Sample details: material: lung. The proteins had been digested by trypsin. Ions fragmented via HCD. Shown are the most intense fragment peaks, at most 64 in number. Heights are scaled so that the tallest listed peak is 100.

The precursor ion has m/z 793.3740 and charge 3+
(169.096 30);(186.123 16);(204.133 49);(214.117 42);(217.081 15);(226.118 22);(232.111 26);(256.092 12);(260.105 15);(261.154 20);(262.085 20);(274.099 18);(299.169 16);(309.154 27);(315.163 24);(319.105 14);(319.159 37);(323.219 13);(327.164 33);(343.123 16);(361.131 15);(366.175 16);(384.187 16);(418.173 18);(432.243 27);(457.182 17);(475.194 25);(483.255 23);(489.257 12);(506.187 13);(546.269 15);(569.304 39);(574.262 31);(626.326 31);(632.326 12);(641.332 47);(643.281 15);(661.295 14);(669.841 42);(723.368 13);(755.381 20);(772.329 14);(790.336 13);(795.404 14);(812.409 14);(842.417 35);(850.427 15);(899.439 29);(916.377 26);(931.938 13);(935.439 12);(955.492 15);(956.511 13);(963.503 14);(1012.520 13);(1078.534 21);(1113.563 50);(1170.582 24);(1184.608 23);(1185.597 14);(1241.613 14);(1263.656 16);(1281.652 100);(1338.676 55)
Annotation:
y_2	204.133
y_3	319.159
y_4	432.243
y_5	569.304
y_6	755.381
y_7	842.417
y_8	955.492
y_10	1113.563
y_11	1184.608
y_12	1281.652
y_12++	641.332
b_2	214.117
b_3	315.163
b_4	475.194
b_5	574.262
b_6	661.295
b_7	790.336
y_12-H2O++	632.326
b_4-H2O	457.182
b_6-H2O	643.281
b_7-H2O	772.329
b_9-H2O	916.377
a_2	186.123
a_5	546.269
int. PA	169.096
int. SE	217.081
int. PAG	226.118
int. C(cam)V-CO	232.111
int. SEG-H2O	256.092
int. C(cam)V	260.105
int. TC(cam)	262.085
int. SEG	274.099
int. GTC(cam)	319.105
int. PAGT	327.164
int. SEGS	361.131
int. HLD	366.175
int. GTC(cam)V	418.173
Match: (cam)-VGTC(cam)VSEGSYPAGTLSWHLDGK (0.75)